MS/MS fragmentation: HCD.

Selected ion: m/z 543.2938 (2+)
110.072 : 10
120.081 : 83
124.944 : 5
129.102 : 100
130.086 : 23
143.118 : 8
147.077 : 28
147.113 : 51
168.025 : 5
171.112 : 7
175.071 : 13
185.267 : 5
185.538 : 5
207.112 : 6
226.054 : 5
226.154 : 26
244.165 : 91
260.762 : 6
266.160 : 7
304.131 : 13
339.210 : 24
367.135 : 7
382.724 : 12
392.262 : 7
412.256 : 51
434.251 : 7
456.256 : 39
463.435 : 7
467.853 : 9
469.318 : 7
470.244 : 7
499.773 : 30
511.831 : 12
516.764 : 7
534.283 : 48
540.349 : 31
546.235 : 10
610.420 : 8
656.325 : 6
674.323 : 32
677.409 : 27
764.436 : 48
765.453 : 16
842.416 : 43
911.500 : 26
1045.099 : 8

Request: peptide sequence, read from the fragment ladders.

The precursor at m/z 543.2938 with charge 2+ has a neutral mass of 1084.573 Da.

With water plus a proton (19.018) as the starting point, the y ladder from the C-terminus reads:
y1 147.113: +128.095 = K
y2 244.165: +97.052 = P
y4 412.256: +168.091 = possibly A + P
y5 540.349: +128.093 = K
y6 677.409: +137.060 = H
y7 764.436: +87.027 = S
y8 911.500: +147.064 = F
Delta mass, final y ion to intact peptide (MH+): 174.08 = perhaps S + S

Reading the b ions from the N-terminus, with a proton (1.007) as the start:
b2 175.071: +174.064 = perhaps S + S
b? 546.235: +371.164 = residues not identified by this step
b? 674.323: +128.088 = K
b? 842.416: +168.093 = possibly A + P
The last b ion falls 225.15 short of MH+ minus water, which corresponds to possibly K + P

Combined: [174.064]FSHK[168.093]PK. These steps give only the mass of each gap.

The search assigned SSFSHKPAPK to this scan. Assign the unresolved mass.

- SS: calculated 174.064, observed 174.064
- PA: calculated 168.090, observed 168.093
The whole peptide comes to 1084.567 Da, against 1084.573 measured.

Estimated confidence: very high, 99%
Fragment matches: 147.113 (y1+), 244.165 (y2+), 412.256 (y4+), 540.349 (y5+), 677.409 (y6+), 339.210 (y6++), 764.436 (y7+), 382.724 (y7++), 911.500 (y8+), 456.256 (y8++), 499.773 (y9++), 175.071 (b2+), 546.235 (b5+), 674.323 (b6+), 842.416 (b8+), 470.244 (b9++), 129.102 (y1-H2O+), 130.086 (y1-NH3+), 226.154 (y2-H2O+), 304.131 (b3-H2O+), 656.325 (b6-H2O+), 147.077 (a2+), 534.283 (p-H2O++), 266.160 (int(HK)), 434.251 (int(HKPA)), 110.072 (H immonium), 120.081 (F immonium)